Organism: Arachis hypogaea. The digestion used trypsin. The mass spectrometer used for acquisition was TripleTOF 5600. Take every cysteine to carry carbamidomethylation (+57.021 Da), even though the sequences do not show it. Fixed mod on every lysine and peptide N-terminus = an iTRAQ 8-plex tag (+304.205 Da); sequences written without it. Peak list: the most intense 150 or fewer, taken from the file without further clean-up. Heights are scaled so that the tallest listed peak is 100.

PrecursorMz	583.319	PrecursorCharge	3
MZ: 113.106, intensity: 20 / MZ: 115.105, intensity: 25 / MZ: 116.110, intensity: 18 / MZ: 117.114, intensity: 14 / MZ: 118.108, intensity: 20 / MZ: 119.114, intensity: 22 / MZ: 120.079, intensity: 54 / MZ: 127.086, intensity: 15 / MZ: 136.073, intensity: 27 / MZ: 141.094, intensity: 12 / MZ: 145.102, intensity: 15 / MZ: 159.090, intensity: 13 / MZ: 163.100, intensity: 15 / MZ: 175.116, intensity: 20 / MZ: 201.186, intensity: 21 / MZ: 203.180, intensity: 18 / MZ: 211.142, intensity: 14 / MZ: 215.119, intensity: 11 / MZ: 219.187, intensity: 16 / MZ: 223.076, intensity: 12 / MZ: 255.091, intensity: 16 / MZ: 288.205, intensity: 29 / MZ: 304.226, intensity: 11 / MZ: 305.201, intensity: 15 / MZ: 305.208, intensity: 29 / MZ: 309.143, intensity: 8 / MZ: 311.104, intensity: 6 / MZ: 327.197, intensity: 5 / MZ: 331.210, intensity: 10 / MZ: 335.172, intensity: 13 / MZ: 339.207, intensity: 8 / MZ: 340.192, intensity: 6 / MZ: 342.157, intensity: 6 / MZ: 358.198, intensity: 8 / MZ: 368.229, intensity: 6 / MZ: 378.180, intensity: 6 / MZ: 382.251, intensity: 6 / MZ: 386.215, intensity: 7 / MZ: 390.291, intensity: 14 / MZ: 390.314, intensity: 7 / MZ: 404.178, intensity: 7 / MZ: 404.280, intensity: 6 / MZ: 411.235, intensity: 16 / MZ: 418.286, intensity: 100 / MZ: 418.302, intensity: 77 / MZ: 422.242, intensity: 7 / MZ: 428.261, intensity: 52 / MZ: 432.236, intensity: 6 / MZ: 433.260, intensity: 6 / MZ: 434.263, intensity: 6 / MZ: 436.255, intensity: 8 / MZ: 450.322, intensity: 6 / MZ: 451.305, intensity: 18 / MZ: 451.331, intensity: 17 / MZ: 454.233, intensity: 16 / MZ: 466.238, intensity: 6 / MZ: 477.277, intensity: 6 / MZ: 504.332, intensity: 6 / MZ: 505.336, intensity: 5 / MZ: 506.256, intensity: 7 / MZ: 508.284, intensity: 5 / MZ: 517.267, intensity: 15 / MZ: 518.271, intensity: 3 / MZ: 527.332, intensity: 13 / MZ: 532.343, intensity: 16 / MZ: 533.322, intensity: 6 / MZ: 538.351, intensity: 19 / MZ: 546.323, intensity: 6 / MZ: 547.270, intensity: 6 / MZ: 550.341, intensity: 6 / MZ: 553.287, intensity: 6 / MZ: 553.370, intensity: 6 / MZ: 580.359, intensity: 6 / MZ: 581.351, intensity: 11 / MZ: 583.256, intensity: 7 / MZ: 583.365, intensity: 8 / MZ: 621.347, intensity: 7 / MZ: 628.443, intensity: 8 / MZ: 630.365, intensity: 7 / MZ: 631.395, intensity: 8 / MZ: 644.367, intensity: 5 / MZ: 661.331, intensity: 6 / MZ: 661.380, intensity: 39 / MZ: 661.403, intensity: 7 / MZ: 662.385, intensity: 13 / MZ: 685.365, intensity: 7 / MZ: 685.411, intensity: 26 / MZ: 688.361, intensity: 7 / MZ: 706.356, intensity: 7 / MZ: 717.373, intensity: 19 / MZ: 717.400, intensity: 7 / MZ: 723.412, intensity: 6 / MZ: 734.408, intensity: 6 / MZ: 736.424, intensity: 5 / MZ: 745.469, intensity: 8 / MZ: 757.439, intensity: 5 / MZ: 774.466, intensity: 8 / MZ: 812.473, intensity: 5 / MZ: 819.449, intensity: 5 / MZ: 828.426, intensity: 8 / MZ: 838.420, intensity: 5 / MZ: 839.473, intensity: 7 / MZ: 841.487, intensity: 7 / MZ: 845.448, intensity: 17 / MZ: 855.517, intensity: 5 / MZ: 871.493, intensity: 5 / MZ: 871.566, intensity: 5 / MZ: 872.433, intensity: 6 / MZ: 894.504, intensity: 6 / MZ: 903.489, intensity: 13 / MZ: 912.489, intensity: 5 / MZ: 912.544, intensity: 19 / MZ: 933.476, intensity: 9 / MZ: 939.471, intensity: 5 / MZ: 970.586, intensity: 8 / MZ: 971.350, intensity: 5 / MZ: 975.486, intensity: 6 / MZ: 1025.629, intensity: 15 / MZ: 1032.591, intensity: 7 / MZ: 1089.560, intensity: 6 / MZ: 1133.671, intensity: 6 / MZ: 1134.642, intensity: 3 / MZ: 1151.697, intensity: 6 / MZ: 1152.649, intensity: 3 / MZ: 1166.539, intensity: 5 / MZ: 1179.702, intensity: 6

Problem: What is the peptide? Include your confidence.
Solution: INELEQSINDLR
P(correct): 0.99

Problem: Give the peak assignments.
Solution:
m/z 113.106: reporter
m/z 115.105: reporter
m/z 116.110: reporter
m/z 117.114: reporter
m/z 118.108: reporter
m/z 119.114: reporter
m/z 175.116: y1
m/z 288.205: y2
m/z 418.302: b1
m/z 517.267: y4
m/z 518.271: y4+i
m/z 532.343: b2
m/z 630.365: y5
m/z 644.367: b3-NH3
m/z 661.380: b3
m/z 662.385: b3+i
m/z 717.400: y6
m/z 757.439: b4-NH3
m/z 774.466: b4
m/z 828.426: y7-NH3
m/z 845.448: y7

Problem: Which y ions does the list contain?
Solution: y1, y2, y4, y5, y6 and y7.